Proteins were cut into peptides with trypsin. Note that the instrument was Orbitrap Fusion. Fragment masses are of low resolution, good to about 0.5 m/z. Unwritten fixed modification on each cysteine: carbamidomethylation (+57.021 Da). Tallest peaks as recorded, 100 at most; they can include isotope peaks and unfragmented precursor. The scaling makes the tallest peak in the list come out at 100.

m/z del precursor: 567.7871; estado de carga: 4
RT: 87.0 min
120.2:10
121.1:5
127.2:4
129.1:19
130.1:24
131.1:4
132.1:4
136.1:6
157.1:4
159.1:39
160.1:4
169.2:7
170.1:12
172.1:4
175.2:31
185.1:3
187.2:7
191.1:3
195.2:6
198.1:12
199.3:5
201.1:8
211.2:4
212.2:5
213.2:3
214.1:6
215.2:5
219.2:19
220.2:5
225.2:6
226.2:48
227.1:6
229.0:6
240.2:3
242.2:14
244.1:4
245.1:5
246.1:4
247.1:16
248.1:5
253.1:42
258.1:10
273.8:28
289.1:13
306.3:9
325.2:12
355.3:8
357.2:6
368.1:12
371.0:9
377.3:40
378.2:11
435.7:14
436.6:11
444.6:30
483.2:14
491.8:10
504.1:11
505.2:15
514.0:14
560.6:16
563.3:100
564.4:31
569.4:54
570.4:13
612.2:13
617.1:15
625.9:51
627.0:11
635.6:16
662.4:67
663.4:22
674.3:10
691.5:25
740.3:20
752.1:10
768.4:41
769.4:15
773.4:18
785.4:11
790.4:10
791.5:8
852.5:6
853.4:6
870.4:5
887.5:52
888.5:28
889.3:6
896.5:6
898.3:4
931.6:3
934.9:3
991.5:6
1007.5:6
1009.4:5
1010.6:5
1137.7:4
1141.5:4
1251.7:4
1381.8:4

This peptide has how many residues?
It has 19 residues.

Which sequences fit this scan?
DHDTEGLKIQIMPQVWAMR [99%]

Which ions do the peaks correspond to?
  127.2 b2^2
  159.1 W immonium
  175.2 y1
  225.2 a2
  253.1 b2
  289.1 y2-NH3
  306.3 y2
  368.1 b3
  377.3 y3
  378.2 y3 iso1
  444.6 y7^2
  505.2 b9^2
  560.6 b10-H2O^2
  563.3 y4
  564.4 y4 iso1
  625.9 b11^2
  662.4 y5
  663.4 y5 iso1
  691.5 b12^2
  740.3 a7 or b13^2
  768.4 b7
  769.4 b7 iso1
  773.4 y6-NH3
  790.4 y6
  870.4 y7-NH3
  887.5 y7
  888.5 y7 iso1
  896.5 b8
  1009.4 b9
  1137.7 b10
  1381.8 b12

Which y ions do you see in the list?
y1, y2, y3, y4, y5, y6 and y7.

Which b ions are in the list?
b2, b3, b7, b8, b9, b10, b11 and b12.

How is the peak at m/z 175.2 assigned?
At m/z 175.2: y1, corresponding to the last residue (R), charge 1+.

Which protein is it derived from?
Isocitrate dehydrogenase [NADP] (MSMEG_1654, A0QSZ3), residues 511 to 529.